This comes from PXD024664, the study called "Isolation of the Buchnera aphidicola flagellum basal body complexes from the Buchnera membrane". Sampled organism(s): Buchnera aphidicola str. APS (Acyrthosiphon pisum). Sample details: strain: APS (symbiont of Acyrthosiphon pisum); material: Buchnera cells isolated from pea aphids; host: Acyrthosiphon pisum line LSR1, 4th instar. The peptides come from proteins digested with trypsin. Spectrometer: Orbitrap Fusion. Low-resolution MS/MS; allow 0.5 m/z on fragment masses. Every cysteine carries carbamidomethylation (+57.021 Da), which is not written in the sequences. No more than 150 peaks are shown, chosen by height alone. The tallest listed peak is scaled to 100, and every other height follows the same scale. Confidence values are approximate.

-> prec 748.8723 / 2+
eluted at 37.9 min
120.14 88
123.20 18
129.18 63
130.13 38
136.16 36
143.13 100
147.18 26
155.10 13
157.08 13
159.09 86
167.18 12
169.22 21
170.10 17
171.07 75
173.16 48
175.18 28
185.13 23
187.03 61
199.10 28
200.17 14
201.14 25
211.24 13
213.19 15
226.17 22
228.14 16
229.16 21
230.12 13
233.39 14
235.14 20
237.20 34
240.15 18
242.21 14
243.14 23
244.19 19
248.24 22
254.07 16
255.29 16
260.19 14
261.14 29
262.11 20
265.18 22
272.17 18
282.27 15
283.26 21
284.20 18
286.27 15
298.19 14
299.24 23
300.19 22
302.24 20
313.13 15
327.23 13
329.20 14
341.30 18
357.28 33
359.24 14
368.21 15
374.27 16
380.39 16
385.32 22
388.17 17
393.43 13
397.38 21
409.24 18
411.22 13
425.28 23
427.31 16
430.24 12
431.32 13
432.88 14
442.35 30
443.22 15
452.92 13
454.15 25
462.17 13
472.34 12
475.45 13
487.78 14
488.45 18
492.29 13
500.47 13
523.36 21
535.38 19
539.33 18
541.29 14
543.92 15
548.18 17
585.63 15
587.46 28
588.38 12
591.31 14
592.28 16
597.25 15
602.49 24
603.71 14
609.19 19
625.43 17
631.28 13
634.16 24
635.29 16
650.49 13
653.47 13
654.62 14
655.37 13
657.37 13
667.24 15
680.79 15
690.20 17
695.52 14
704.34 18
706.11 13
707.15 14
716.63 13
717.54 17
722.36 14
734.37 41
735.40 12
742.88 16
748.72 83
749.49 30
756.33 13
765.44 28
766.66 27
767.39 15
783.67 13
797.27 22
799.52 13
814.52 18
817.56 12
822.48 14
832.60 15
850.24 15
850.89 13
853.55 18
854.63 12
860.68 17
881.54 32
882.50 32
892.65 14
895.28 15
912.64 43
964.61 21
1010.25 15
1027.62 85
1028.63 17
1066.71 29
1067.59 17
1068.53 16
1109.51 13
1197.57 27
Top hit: GIEGIDFYNNINK (99%)
Monoisotopic mass: 1495.7307 Da
Matched intensity: 24%
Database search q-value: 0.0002
Observed mass: 1495.730 Da
Order not shown by the fragments: G1-I2
Peak identities:
| m/z | ion |
|---|---|
| 143.13 | a2 |
| 120.14 | immonium F |
| 1027.62 | y8 |
| 171.07 | b2 |
| 129.18 | y1-H2O |
| 912.64 | y7 |
| 136.16 | immonium Y |
| 357.28 | b4 |
| 442.35 | a5 |
| 261.14 | y2 |
| 765.44 | y6 |
| 1197.57 | y10 |
| 147.18 | y1 |
| 602.49 | y5 |
| 488.45 | y4 |
| 272.17 | a3 |
| 1028.63 | y8+i |
| 374.27 | y3 |
| 282.27 | b3-H2O |
| 329.20 | a4 |